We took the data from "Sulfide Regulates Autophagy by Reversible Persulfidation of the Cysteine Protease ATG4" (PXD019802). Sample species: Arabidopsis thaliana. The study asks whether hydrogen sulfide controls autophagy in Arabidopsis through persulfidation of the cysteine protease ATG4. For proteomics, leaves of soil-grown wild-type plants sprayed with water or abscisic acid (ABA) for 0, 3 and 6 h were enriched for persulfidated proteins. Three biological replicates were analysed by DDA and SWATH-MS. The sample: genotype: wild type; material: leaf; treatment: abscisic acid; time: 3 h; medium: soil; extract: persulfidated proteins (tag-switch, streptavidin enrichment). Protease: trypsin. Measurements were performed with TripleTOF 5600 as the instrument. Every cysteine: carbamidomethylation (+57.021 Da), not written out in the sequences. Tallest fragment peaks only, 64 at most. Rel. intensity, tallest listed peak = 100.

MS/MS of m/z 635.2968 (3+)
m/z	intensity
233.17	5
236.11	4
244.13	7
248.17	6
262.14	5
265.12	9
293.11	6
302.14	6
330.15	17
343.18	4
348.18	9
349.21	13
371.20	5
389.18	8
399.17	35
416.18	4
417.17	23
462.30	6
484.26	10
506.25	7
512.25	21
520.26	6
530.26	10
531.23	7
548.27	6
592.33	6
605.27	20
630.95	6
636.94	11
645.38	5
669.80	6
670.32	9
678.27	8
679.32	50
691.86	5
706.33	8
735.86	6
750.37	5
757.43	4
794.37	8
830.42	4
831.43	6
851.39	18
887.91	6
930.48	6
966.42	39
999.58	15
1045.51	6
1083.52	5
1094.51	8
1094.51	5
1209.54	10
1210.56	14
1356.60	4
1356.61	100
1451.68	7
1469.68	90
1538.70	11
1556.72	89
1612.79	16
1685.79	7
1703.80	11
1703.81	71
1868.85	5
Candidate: EAFSLFDKDGDGCITTK
P(correct): 0.99
Alternative assignments: none
Modified residues: only the fixed ones; Formula: C82H126N20O30S; Monoisotopic mass: 1902.8669 Da; Mass error: +0.9 ppm; Matched intensity: 55%; Bond coverage: 13 of 16; Neutral mass: 1902.869 Da; Order not fixed by the main ion series: D11-C13, T16-K17
Ions assigned: 248.17 -> y2 +TK; 349.21 -> y3 +T; 462.30 -> y4 +I; 794.37 -> y7 +DGC; 851.39 -> y8 +G; 966.42 -> y9 +D; 1094.51 -> y10 +K; 1209.54 -> y11 +D; 605.27 -> y11++; 1356.61 -> y12 +F; 1469.68 -> y13 +L; 1556.72 -> y14 +S; 1703.80 -> y15 +F; 887.91 -> y16++ +A; 548.27 -> b5; 669.80 -> y12-H2O++; 1451.68 -> y13-H2O; 1538.70 -> y14-H2O; 1685.79 -> y15-H2O; 330.15 -> b3-H2O; 417.17 -> b4-H2O; 530.26 -> b5-H2O; 244.13 -> internal DK; 416.18 -> internal DKDG